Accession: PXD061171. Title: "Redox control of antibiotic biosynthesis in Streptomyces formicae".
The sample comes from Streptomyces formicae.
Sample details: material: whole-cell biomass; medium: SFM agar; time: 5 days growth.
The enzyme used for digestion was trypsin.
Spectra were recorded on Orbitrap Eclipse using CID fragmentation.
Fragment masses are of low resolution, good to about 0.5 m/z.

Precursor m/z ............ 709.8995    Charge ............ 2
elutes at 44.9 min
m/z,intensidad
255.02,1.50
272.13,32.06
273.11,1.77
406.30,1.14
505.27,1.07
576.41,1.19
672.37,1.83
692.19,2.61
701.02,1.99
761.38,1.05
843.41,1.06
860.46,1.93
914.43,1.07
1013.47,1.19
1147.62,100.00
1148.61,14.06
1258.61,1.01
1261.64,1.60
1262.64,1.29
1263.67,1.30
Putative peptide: [TMTpro]-TVAGGAVTADPR
Confidence in the match: 0.99
PTMs: a TMTpro tag on the N-terminus
Monoisotopic mass: 1417.7850 Da
Protein: Rhomboid family serine protease (KY5_4090, A0A291QC11)
Residues: 74-85
Protein's organism: Streptomyces formicae
Measured neutral mass: 1417.784 Da
Order not shown by the fragments: T1-V2, A3-A6, T8-D10, P11-R12
Marked peaks:
  272.13 y2
  505.27 b2
  672.37 b5-H2O
  761.38 b6
  860.46 b7
  1147.62 b10
  1148.61 b10+i